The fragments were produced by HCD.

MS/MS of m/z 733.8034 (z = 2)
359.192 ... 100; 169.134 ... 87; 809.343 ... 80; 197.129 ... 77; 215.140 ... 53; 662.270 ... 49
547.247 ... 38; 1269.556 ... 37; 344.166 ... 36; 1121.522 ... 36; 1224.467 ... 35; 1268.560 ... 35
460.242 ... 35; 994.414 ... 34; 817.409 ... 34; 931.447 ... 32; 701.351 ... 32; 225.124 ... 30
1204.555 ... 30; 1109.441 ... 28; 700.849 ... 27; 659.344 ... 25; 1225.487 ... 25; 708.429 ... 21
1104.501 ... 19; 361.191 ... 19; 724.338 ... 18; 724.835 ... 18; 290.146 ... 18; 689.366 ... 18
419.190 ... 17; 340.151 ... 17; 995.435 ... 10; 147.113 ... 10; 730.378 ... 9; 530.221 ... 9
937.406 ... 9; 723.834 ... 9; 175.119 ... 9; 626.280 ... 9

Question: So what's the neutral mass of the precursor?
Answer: 1465.592 Da, where the mass equals 2 times (m/z − 1.00728).

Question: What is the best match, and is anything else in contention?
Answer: ELDDGQFDQEDGV
Estimated probability: 99%

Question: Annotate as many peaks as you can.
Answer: 215.140 -> a2 | 225.124 -> b2-H2O | 340.151 -> b3-H2O | 530.221 -> b5 | 547.247 -> y5 | 662.270 -> y6 | 809.343 -> y7 | 937.406 -> y8 | 994.414 -> y9 | 1109.441 -> y10 | 1224.467 -> y11